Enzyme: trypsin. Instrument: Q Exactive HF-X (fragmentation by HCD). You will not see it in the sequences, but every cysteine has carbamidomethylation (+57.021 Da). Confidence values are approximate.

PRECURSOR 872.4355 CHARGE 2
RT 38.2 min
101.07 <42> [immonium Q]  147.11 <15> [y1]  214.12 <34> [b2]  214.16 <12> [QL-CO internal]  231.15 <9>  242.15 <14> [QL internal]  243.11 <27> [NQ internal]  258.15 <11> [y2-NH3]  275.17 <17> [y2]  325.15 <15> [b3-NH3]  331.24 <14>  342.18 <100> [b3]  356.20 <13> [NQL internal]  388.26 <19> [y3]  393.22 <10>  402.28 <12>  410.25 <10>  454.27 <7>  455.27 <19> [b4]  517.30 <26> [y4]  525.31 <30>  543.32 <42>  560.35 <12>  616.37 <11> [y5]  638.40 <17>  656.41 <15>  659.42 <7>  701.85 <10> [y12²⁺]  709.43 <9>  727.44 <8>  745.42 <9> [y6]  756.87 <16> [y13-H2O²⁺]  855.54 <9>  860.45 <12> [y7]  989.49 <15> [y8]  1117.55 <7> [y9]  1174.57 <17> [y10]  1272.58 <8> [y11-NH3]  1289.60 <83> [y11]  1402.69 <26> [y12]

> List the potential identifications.
  VNQLN[Deamidated]GQEDEVELQK (prob. 99%)

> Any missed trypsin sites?
No.

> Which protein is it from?
ATP-dependent Clp protease ATP-binding subunit ClpX (clpX, A0AAW9K002, Carnobacterium maltaromaticum), residues 96 to 110.

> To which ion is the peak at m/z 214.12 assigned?
For m/z 214.12, the assignment is b2: the first 2 residues (VN), charge 1+.

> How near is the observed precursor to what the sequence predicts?
Calculation gives m/z 872.4234, hence an error of +13.9 ppm.